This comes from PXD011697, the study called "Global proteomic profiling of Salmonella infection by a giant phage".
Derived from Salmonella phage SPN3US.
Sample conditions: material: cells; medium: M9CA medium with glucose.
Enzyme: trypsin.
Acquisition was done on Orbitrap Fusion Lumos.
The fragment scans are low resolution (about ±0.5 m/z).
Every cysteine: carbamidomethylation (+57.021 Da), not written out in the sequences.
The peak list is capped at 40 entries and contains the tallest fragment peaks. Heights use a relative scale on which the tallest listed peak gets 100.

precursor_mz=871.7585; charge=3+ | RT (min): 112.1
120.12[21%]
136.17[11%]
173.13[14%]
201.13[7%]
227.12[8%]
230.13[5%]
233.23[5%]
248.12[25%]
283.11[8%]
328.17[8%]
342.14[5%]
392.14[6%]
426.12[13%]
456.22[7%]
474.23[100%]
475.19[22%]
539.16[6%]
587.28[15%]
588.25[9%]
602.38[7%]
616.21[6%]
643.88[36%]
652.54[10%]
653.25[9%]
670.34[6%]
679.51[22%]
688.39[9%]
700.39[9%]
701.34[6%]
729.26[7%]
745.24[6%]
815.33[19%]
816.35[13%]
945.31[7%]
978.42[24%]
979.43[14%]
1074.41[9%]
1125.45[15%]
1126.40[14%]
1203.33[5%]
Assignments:
120.12,immonium F
136.17,immonium Y
173.13,a2
201.13,b2
230.13,y2-H2O
248.12,y2
456.22,y4-H2O
474.23,y4
475.19,y4 iso1
587.28,y5
602.38,b10²⁺
616.21,b5
643.88,b11-H2O²⁺
652.54,b11²⁺
679.51,b12-H2O²⁺
688.39,b12²⁺
700.39,y6
729.26,b6
815.33,y7
945.31,b8
978.42,y8
979.43,y8 iso1
1074.41,b9
1125.45,y9 or y19²⁺
1203.33,b10
Proposed peptides:
1) SLYDHLSEEETALFYDLLPETK (confidence 99%)
Elemental formula: C119H177N25O41
Theoretical neutral mass: 2612.2534 Da
Intensity explained: 78%
Bonds covered: 14 of 21
Neutral mass: 2612.254 Da
Stretches of unproven order: S1-L2, Y3-H5, S7-E8, L13-F14, P19-E20, T21-K22